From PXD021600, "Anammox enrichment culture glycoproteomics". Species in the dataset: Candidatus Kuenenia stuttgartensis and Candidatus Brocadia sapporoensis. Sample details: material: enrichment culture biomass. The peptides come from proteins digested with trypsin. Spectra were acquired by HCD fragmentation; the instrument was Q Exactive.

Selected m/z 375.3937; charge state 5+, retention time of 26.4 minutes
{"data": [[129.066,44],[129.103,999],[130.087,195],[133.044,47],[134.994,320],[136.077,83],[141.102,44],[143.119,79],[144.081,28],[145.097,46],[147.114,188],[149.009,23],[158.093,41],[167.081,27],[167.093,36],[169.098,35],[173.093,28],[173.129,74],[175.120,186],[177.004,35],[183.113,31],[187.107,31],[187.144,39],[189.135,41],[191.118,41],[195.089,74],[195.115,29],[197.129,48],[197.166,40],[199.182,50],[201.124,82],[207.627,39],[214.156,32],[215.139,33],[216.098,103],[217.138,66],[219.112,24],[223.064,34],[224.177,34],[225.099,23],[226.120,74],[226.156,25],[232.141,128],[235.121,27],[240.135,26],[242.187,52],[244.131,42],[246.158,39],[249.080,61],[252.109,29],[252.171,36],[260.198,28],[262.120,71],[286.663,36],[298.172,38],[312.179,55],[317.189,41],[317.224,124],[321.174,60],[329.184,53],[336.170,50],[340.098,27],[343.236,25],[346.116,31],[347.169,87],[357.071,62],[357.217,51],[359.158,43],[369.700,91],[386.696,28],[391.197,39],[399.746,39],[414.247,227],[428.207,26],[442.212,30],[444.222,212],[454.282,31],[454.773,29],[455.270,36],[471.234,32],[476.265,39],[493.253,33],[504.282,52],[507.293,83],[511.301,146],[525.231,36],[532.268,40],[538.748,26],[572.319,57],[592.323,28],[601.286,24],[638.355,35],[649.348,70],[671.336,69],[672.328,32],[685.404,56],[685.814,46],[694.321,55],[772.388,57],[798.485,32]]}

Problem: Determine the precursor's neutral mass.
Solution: Applying (m/z − 1.00728) × 5 yields 1871.932 Da.

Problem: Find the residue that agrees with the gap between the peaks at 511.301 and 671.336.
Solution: Gap 160.035: cysteine (C) with carbamidomethylation, residue mass 160.031.

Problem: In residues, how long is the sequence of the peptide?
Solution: 16 amino acid residues.

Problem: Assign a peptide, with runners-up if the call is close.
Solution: MLKIDKDEQTC(cam)GHGLK
Match confidence: 0.99

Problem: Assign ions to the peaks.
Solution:
y1 147.114
y2 260.198
y3 317.224
y4 454.282
y5 511.301
y6 671.336
y6 2+ 336.170
y7 772.388
y7 2+ 386.696
y12 2+ 694.321
y1-H2O 129.103
y1-NH3 130.087
y2-H2O 242.187
y8-NH3 2+ 442.212
y12-NH3 2+ 685.814
a2 217.138
imm. C(cam) 133.044